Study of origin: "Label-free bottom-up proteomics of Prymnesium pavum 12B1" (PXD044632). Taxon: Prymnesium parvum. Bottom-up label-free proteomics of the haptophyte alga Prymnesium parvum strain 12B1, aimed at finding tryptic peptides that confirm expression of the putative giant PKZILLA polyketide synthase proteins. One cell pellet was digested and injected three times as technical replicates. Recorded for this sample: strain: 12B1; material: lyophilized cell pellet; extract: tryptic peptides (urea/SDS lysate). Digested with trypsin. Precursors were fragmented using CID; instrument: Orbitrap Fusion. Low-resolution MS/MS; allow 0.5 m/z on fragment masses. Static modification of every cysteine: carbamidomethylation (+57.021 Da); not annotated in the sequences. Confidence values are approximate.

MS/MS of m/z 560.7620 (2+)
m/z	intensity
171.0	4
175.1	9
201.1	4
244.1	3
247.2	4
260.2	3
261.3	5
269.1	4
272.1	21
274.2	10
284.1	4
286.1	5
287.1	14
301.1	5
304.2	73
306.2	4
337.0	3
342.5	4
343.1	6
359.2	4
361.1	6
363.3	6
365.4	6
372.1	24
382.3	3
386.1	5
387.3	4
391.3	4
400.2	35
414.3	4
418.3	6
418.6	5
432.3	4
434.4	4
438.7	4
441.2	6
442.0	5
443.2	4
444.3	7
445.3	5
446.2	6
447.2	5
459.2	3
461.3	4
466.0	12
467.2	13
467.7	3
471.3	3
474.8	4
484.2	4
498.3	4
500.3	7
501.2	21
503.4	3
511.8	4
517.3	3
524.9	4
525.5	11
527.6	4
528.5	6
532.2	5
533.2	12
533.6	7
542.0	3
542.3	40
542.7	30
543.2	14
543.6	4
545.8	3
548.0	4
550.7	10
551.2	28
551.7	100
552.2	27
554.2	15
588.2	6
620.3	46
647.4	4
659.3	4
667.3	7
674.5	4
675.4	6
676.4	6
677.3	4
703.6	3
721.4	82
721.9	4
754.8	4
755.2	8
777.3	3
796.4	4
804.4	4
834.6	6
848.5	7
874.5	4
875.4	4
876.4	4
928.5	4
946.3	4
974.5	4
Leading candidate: GDNLTSDGSVR (99%)
Elemental formula: C43H73N15O20
Theoretical neutral mass: 1119.5156 Da
Error: -5.5 ppm
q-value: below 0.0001
From protein: Altered inheritance of mitochondria protein 24, mitochondrial (AB1Y20_005795, A0AB34J2V2)
Residues whose order the peaks leave open: G1-N3, G8-S9
Labelled peaks: 175.1 (y1) | 269.1 (b3-H2O) | 274.2 (y2) | 287.1 (b3) | 372.1 (a4) | 382.3 (b4-H2O) | 400.2 (b4) | 418.3 (y4) | 484.2 (b5-NH3) | 501.2 (b5) | 533.2 (y5) | 551.7 (precursor-H2O^2) | 588.2 (b6) | 620.3 (y6) | 721.4 (y7) | 946.3 (b10)